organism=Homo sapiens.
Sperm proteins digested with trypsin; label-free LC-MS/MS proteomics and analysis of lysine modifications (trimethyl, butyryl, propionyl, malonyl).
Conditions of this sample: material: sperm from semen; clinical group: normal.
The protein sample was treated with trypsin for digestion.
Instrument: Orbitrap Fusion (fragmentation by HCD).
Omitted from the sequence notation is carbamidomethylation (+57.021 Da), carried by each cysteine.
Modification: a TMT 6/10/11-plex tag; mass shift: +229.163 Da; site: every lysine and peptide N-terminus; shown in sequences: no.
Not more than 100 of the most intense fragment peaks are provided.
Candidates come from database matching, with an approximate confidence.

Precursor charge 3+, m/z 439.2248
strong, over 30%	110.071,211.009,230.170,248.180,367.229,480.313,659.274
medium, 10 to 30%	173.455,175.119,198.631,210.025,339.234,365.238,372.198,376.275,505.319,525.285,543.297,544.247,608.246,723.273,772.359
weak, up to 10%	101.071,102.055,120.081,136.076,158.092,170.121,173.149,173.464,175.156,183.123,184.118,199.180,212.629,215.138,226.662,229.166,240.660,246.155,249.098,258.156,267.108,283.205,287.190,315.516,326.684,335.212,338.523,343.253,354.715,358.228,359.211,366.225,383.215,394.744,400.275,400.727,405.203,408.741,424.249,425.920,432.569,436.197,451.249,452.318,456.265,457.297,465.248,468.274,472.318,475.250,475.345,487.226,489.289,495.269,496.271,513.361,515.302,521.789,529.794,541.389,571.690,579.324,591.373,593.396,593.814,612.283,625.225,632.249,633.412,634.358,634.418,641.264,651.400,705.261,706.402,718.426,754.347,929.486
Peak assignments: 110.071: immonium H | 158.092: y1-NH3 | 175.119: y1 | 184.118: b1 2+ | 230.170: intact tag | 240.660: b2 2+ | 258.156: y2-CH4SO | 267.108: y4-H2O 2+ | 339.234: a1 | 354.715: b4 2+ | 367.229: b1 | 372.198: y3-CH4SO | 436.197: y3 | 452.318: a2 | 480.313: b2 | 487.226: y4-CH4SO | 544.247: y5-CH4SO | 593.396: b3 | 608.246: y5 | 659.274: y6-CH4SO | 705.261: y6-H2O | 723.273: y6 | 772.359: y7-CH4SO
Matches:
- HLLN(+0.98)GDNM(+15.99)R [good, 95%]
Mods: deamidation on N4 and oxidation on M8; Chemical formula: C51[13C]4H91N16[15N]O18S; Calculated monoisotopic mass: 1314.6553 Da; Intensity explained: 52%; Cleavages seen: 6 of 8; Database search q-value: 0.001; Protein: Presequence protease, mitochondrial (PITRM1, Q5JRX3); Location: 771-779; Stretches of unproven order: G5-D6, N7-M8